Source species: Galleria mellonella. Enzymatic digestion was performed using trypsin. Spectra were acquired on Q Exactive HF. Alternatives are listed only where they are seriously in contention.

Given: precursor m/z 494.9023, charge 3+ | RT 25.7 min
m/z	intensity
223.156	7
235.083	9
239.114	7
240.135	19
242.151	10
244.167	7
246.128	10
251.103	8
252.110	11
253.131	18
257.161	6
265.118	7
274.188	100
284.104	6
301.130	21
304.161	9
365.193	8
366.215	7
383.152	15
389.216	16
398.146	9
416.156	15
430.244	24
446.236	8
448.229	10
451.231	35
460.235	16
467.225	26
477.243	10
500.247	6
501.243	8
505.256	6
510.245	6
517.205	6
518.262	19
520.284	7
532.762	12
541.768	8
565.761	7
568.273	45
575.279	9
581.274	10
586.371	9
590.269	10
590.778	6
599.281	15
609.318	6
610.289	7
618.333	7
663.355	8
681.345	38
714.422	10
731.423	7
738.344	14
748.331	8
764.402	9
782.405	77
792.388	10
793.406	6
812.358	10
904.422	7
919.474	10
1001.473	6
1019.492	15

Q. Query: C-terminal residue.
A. Arginine (R)

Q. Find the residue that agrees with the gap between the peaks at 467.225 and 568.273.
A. Delta = 101.048; match: threonine (T) (residue mass 101.048).

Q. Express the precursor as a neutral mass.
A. By the relation M = (m/z − 1.00728) × 3, M is 1481.685 Da.

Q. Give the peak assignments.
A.
  304.16 y2
  467.23 y3
  568.27 y4
  782.41 y6
  460.24 y7++
  541.77 y8++
  599.28 y9++
  590.27 b10++
  451.23 y7-H2O++
  532.76 y8-H2O++
  416.16 int(DYH)
  517.21 int(DYHT)

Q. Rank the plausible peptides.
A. EGVDYHTLTYER [0.99]

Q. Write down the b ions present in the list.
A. b10.

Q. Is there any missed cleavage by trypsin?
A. Zero.

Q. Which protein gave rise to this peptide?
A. Uncharacterized protein LOC113519932 isoform X2 (LOC113519932, A0A6J1X4M9), residues 517 to 528.